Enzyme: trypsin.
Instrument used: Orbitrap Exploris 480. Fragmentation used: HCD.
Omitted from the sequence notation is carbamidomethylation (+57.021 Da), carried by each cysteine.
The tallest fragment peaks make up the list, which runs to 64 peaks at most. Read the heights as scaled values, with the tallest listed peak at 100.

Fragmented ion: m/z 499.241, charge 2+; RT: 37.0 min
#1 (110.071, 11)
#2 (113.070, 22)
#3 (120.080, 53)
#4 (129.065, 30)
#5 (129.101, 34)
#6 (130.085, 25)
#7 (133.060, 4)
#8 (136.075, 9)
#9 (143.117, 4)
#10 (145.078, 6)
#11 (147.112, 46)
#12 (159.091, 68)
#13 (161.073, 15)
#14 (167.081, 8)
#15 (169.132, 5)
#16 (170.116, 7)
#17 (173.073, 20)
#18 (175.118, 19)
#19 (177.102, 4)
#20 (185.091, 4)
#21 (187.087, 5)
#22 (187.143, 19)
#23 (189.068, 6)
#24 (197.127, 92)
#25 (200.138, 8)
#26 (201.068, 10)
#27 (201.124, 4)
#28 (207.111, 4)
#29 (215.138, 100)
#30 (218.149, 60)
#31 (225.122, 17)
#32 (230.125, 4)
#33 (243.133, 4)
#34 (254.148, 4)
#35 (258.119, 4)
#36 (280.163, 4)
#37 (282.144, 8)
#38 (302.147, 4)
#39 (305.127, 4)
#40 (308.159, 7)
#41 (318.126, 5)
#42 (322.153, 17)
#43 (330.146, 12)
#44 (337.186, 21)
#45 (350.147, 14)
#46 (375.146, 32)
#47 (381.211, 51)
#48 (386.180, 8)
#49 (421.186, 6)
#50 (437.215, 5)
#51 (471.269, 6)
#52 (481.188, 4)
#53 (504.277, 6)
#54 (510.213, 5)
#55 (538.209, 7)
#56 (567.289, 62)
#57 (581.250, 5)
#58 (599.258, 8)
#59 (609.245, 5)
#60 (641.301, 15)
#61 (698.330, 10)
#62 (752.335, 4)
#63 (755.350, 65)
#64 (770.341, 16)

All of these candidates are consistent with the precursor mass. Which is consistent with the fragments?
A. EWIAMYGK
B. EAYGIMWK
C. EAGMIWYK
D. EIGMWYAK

Option D, EIGMWYAK. Matched b and y ion counts: 1 for A, 1 for B, 1 for C and 7 for D.

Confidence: 99%
Fragment annotation: 147.112 -> y1; 218.149 -> y2; 381.211 -> y3; 567.289 -> y4; 698.330 -> y5; 755.350 -> y6; 243.133 -> b2; 129.101 -> y1-H2O; 130.085 -> y1-NH3; 200.138 -> y2-H2O; 201.124 -> y2-NH3; 225.122 -> b2-H2O; 282.144 -> b3-H2O; 599.258 -> b5-H2O; 215.138 -> a2; 161.073 -> int(GM-CO); 189.068 -> int(GM); 318.126 -> int(MW); 322.153 -> int(WY-CO); 350.147 -> int(WY); 375.146 -> int(GMW); 421.186 -> int(WYA); 481.188 -> int(MWY); 538.209 -> int(GMWY); 136.075 -> imm Y; 159.091 -> imm W